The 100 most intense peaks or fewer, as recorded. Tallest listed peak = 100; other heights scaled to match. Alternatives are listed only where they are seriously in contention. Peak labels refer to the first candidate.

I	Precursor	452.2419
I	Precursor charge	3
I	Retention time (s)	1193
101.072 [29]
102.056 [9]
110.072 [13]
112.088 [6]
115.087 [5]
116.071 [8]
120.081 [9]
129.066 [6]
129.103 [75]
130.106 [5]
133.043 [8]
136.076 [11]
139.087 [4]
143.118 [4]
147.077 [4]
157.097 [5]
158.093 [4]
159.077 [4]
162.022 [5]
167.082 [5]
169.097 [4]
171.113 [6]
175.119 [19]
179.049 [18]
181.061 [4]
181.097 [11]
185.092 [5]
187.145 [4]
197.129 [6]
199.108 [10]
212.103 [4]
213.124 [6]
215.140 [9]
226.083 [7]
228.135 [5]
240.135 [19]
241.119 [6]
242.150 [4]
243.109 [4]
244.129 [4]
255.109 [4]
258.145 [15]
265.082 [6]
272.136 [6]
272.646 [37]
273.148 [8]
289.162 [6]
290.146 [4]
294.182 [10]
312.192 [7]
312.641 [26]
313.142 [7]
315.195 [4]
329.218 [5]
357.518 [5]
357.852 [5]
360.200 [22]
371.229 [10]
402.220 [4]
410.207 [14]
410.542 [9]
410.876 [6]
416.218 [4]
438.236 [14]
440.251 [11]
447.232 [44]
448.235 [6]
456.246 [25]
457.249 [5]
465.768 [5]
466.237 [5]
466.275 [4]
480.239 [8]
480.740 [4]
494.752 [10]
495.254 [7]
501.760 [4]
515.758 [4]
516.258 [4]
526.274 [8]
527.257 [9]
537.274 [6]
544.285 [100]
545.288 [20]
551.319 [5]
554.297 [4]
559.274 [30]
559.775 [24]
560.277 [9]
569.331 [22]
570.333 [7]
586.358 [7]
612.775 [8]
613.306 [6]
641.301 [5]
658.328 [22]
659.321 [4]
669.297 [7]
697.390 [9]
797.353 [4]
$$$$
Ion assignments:
m/z 101.072: Q immonium
m/z 102.056: E immonium
m/z 112.088: R-17 immonium
m/z 157.097: internal-PS-28
m/z 158.093: y1-17
m/z 159.077: internal-SA
m/z 167.082: internal-PS-18
m/z 169.097: b3-18(2+)
m/z 171.113: internal-PT-28
m/z 175.119: y1
m/z 181.097: internal-PT-18
m/z 185.092: internal-PS
m/z 187.145: internal-TL-28
m/z 197.129: internal-TL-18
m/z 199.108: internal-PT
m/z 212.103: internal-NP
m/z 215.140: internal-TL
m/z 240.135: b2-18
m/z 241.119: b2-17
m/z 242.150: internal-LQ
m/z 243.109: internal-QN
m/z 258.145: b2
m/z 272.136: y2-17
m/z 272.646: y5(2+)
m/z 273.148: y5(2+)+i
m/z 289.162: y2
m/z 294.182: internal-PTL-18
m/z 312.192: internal-PTL
m/z 360.200: y3
m/z 438.236: b4-18
m/z 440.251: internal-PTLQ
m/z 447.232: y4
m/z 448.235: y4+i
m/z 456.246: b4
m/z 457.249: b4+i
m/z 526.274: y5-18
m/z 527.257: y5-17
m/z 544.285: y5
m/z 545.288: y5+i
m/z 551.319: b5-18
m/z 554.297: internal-PTLQN
m/z 569.331: b5
m/z 570.333: b5+i
m/z 641.301: y6-17
m/z 658.328: y6
m/z 697.390: b6
Proposed peptides:
* KEPTLQNPSANR (near certain)
Monoisotopic mass: 1353.7001 Da | Backbone bonds with an ion: 9 of 11 | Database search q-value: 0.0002 | Order not shown by the fragments: K1-E2, P3-T4

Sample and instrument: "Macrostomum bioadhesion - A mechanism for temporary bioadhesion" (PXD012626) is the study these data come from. Sample species: Macrostomum lignano. Conditions of this sample: strain: DV1; material: tail tissue; extract: deglycosylated. For digestion, Lys-N was used. Instrument: Q Exactive, HCD.